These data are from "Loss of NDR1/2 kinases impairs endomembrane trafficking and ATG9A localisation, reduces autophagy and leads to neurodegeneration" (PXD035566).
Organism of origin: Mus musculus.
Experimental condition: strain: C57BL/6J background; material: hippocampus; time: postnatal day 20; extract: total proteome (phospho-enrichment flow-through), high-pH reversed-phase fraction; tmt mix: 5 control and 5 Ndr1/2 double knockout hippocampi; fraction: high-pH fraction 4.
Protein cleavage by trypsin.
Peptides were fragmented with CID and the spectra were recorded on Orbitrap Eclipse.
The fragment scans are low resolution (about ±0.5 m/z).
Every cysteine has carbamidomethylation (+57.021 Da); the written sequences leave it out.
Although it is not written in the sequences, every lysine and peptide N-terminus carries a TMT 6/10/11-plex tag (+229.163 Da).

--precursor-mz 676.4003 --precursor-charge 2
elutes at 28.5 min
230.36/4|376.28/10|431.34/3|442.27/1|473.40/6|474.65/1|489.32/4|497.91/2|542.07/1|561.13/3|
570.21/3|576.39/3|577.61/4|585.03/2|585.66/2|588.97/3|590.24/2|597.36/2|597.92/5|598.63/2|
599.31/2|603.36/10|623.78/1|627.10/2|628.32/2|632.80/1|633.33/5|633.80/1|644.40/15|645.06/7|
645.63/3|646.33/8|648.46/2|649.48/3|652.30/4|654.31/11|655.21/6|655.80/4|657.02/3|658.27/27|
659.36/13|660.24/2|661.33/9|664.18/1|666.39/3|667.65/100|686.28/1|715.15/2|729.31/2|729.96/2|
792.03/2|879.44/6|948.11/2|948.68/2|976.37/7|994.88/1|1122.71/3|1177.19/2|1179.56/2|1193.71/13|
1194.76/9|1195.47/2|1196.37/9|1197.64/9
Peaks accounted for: 376.28 (y_1 +K), 489.32 (y_2 +L), 576.39 (y_3 +S), 879.44 (y_6 +SDT), 473.40 (b_2 +SR), 976.37 (b_7), 658.27 (b_4-NH3), 667.65 (precursor-H2O++)
Match: SRSDTSLK 95%
PTMs: only the fixed ones
Monoisotopic mass: 1350.7873 Da
Matched intensity: 43%
Backbone bonds with an ion: 4 of 7
Stretches of unproven order: S1-R2, S3-T5